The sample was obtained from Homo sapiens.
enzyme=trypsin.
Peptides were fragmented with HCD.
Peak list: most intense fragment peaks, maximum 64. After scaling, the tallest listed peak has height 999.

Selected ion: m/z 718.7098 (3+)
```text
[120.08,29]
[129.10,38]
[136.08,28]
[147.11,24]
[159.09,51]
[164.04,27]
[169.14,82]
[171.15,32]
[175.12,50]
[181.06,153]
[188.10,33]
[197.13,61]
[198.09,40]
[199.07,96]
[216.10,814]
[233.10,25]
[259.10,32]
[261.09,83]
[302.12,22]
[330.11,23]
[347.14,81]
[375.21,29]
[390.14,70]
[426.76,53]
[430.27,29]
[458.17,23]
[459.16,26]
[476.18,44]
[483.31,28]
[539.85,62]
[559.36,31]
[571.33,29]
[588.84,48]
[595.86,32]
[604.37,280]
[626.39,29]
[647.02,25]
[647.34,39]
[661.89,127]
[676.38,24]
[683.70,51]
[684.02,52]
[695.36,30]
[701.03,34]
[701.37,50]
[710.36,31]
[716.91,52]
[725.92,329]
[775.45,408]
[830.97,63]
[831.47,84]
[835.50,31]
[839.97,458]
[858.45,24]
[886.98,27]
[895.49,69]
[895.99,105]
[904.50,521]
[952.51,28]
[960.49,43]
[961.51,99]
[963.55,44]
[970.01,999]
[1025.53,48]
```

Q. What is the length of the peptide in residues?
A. The peptide has 18 residues.

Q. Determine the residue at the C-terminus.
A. It is arginine (R).

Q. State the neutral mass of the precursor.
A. First m/z − 1.00728, then × 3: 2153.108 Da.

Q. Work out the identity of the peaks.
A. 175.12 [y1+ +R], 559.36 [y5+], 426.76 [y7++ +HR], 483.31 [y8++ +I], 539.85 [y9++ +L], 604.37 [y10++ +E], 661.89 [y11++ +D], 725.92 [y12++ +Q], 775.45 [y13++ +V], 839.97 [y14++ +E], 904.50 [y15++ +E], 970.01 [y16++ +M], 647.02 [y16+++], 216.10 [b2+ +SQ], 347.14 [b3+ +M], 476.18 [b4+ +E], 835.50 [y7-NH3+], 595.86 [y10-NH3++], 716.91 [y12-H2O++], 830.97 [y14-H2O++], 831.47 [y14-NH3++], 895.49 [y15-H2O++], 895.99 [y15-NH3++], 961.51 [y16-NH3++], 1025.53 [y17-NH3++], 198.09 [b2-H2O+], 199.07 [b2-NH3+], 330.11 [b3-NH3+], 458.17 [b4-H2O+], 188.10 [a2+], 233.10 [int ME-CO], 259.10 [int EE], 261.09 [int ME], 390.14 [int MEE], 647.34 [y16+++ M+1]

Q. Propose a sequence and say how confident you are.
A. SQMEEVQDELIHRLTIGR
Confidence: high, 99%